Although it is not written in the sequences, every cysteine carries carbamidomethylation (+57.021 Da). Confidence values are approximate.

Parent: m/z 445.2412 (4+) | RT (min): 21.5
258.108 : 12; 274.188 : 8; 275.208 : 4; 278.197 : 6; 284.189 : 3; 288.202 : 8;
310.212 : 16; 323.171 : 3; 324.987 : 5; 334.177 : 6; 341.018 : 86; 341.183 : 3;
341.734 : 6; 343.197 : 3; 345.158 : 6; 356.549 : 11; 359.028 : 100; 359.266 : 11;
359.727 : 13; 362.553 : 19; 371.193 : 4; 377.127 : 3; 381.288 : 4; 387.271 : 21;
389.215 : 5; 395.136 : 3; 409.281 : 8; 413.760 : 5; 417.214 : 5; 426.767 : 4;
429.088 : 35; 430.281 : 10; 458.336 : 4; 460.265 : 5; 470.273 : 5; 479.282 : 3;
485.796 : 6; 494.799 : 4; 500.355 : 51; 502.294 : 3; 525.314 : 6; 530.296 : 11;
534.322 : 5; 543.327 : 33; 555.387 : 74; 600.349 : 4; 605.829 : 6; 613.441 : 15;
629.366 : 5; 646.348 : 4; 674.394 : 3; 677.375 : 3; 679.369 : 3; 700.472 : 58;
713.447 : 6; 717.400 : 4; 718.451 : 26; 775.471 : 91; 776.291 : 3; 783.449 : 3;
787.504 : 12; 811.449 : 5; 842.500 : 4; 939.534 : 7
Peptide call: ALCSFNPEFRPALKK - 90%
Mods: only the fixed ones
Elemental formula: C81H128N22O21S
Share of listed intensity explained: 10%
Cleavages seen: 6 of 14
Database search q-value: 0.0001
Protein: Small ribosomal subunit protein uS9 (rpsI, A0A7Y4II51)
Protein positions: 89-103
Species: Myxococcus xanthus
Observed mass: 1776.936 Da
Order not fixed by the main ion series: A1-C3, S4-F5, F9-L13
Ions assigned: [(275.208, "y2"), (430.281, "y7^2"), (494.799, "y8^2"), (543.327, "y9^2"), (362.553, "y9^3"), (600.349, "y10^2"), (717.400, "y12^2"), (345.158, "b3"), (485.796, "y8-H2O^2"), (534.322, "y9-H2O^2")]
Another precursor seems to contribute: TSSILVLR, 2+, precursor 444.78. Ions: y2 288.202, y3 387.271, y4 500.355, y5 613.441, y6 700.472, y7 787.504

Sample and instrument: The origin of the sample is Myxococcus xanthus. Recorded for this sample: material: cells; treatment: biotin 100 µM and cephalexin 35 µg/ml; time: 4 h; medium: 1% CTT liquid medium; extract: streptavidin enrichment of biotinylated proteins, on-bead tryptic digest. The proteins underwent trypsin digestion. Recorded with HCD fragmentation (instrument: Orbitrap Exploris 480).